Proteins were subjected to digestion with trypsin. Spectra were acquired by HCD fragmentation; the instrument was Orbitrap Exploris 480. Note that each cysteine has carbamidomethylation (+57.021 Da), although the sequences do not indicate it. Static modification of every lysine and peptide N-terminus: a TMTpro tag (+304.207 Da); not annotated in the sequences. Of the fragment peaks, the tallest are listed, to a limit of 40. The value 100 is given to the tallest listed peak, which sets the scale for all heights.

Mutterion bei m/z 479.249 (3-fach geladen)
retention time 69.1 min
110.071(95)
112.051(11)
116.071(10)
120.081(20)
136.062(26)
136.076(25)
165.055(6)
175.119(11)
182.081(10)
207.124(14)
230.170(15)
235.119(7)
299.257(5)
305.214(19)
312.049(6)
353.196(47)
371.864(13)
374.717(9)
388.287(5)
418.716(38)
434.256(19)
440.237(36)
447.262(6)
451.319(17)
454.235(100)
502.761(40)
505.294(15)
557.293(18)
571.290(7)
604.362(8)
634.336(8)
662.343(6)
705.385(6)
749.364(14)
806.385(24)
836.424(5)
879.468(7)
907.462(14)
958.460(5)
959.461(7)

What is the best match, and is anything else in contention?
{"REDMAPHIY": "98%"}

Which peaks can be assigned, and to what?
{"immonium H": 110.07, "immonium Y": 136.08, "y1": 182.08, "int PH-28": 207.12, "int PH": 235.12, "whole tag": 305.21, "b3^2": 353.20, "b4^2": 418.72, "b5^2": 454.24, "b6^2": 502.76, "b7^2": 571.29, "b3": 705.39, "b4": 836.42, "a5": 879.47, "b5": 907.46}

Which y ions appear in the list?
y1.

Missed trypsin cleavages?
Total missed: 1 (after R1).